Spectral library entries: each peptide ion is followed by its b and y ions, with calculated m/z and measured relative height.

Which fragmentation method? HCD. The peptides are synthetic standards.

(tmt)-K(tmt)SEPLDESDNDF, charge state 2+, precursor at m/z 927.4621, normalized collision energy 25
(281.113,3) y2
(395.156,2) y3
(564.837,70) b6++
(587.428,7) b1
(597.215,2) y5
(629.358,22) b7++
(672.874,10) b8++
(674.460,3) b2
(726.258,4) y6
(730.388,58) b9++
(787.409,24) b10++
(803.503,22) b3
(841.285,1) y7
(844.923,100) b11++
(1013.640,5) b5
(1051.422,9) y9
(1128.667,9) b6
(1257.709,4) b7
(1344.741,2) b8
(1459.768,2) b9

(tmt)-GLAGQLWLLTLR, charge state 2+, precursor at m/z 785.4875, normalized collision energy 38
(175.119,72) y1
(287.192,53) b1
(288.203,14) y2
(389.251,21) y3
(400.276,47) b2
(471.313,34) b3
(502.335,50) y4
(528.334,12) b4
(615.419,67) y5
(656.393,62) b5
(769.477,100) b6
(801.498,16) y6
(914.582,11) y7
(955.556,44) b7
(1042.641,9) y8
(1068.640,32) b8
(1099.662,28) y9
(1170.699,33) y10
(1181.724,10) b9
(1283.783,10) y11

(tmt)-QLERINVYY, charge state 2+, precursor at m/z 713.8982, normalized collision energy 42
(182.081,19) y1
(345.145,28) y2
(358.229,100) b1
(378.732,55) b4++
(435.274,6) b5++
(471.313,92) b2
(492.295,75) b6++
(541.830,12) b7++
(600.355,80) b3
(623.361,11) b8++
(756.457,6) b4
(827.441,25) y6
(869.541,3) b5
(956.484,8) y7
(983.584,16) b6
(1069.568,19) y8
(1082.652,3) b7

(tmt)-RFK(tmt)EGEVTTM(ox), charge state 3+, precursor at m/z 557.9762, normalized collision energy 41
(166.053,37) y1
(193.639,1) b1++
(267.101,13) y2
(386.271,3) b1
(445.802,3) b3++
(510.324,10) b4++
(533.340,2) b2
(538.834,9) b5++
(603.356,100) b6++
(652.890,21) b7++
(703.414,11) b8++
(1205.704,7) b6

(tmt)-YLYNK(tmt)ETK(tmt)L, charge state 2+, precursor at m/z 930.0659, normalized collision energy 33
(393.234,86) b1
(489.360,29) y2
(506.318,66) b2
(538.858,12) y5++
(570.845,4) b5++
(590.407,53) y3
(595.879,11) y6++
(635.366,16) b6++
(669.381,33) b3
(677.411,27) y7++
(685.890,6) b7++
(719.450,26) y4
(733.953,43) y8++
(783.424,17) b4
(864.519,100) b8++
(1076.708,16) y5
(1140.682,16) b5
(1190.751,27) y6
(1269.724,23) b6
(1353.814,34) y7
(1370.772,9) b7
(1466.898,23) y8

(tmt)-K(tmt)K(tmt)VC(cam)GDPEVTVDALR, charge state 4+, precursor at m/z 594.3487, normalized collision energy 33
(175.119,5) y1
(348.590,1) b3+++
(359.240,12) y3
(401.933,1) b4+++
(459.283,100) b6+++
(474.267,12) y4
(491.634,3) b7+++
(500.277,2) y9++
(534.648,26) b8+++
(567.671,10) b9+++
(573.336,11) y5
(601.353,4) b10+++
(630.907,1) b5++
(672.718,3) b12+++
(674.383,20) y6
(688.420,20) b6++
(773.452,8) y7
(801.468,14) b8++
(851.002,2) b9++
(901.526,2) b10++
(902.494,2) y8
(999.547,11) y9

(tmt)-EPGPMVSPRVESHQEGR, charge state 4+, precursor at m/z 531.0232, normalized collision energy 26
(357.170,60) y6++
(489.242,40) y4
(513.287,100) b3
(536.935,40) y14+++
(544.950,40) b13+++
(587.637,20) b14+++
(588.293,40) y16+++
(597.802,40) y10++
(641.318,80) y11++
(690.853,100) y12++
(704.876,60) b11++
(741.380,40) b5
(748.392,40) b12++
(756.373,40) y13++

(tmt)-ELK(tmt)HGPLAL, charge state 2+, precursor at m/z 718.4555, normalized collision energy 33
(203.139,1) y2
(359.213,13) b1
(413.276,7) y4
(470.297,9) y5
(472.297,6) b2
(483.810,45) b4++
(512.321,44) b5++
(539.353,3) y8++
(560.848,13) b6++
(607.356,15) y6
(617.390,84) b7++
(652.908,100) b8++
(829.555,13) b3
(964.614,5) y7
(966.614,12) b4
(1023.635,7) b5
(1077.698,6) y8

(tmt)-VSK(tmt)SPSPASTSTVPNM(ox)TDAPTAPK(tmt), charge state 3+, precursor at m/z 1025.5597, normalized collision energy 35
(329.239,7) b1
(371.737,3) y5++
(376.276,11) y1
(387.268,2) b3++
(416.271,2) b2
(430.784,4) b4++
(473.328,100) y2
(522.826,12) b6++
(544.366,21) y3
(606.871,12) b8++
(645.413,7) y4
(650.387,14) b9++
(694.358,4) y11++
(700.911,13) b10++
(742.466,71) y5
(744.427,21) b11++
(773.529,5) b3
(794.951,26) b12++
(813.503,28) y6
(844.485,9) b13++
(860.561,13) b4
(928.530,10) y7
(1029.578,7) y8
(1044.645,10) b6
(1176.613,1) y9
(1212.735,4) b8
(1290.656,1) y10
(1299.767,2) b9
(1387.709,8) y11
(1400.815,2) b10
(1487.847,3) b11
(1588.895,8) b12
(1687.963,7) b13

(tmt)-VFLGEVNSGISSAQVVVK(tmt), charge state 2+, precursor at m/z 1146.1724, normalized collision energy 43
(329.239,100) b1
(376.276,64) y1
(475.344,47) y2
(476.307,76) b2
(574.413,29) y3
(589.391,36) b3
(646.413,29) b4
(673.481,13) y4
(775.455,65) b5
(801.540,6) y5
(872.577,4) y6
(874.524,27) b6
(959.609,4) y7
(988.567,15) b7
(1046.641,4) y8
(1075.599,7) b8
(1132.620,20) b9
(1245.704,3) b10

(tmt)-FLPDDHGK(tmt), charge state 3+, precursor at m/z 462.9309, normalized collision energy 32
(285.682,39) y3++
(343.195,33) y4++
(376.276,16) y1
(377.239,16) b1
(400.709,1) y5++
(433.297,100) y2
(449.235,12) y6++
(477.748,8) b6++
(490.323,31) b2
(505.777,3) y7++
(570.356,7) y3
(685.383,2) y4
(702.402,34) b4
(800.410,2) y5
(817.429,51) b5
(897.463,3) y6
(954.488,1) b6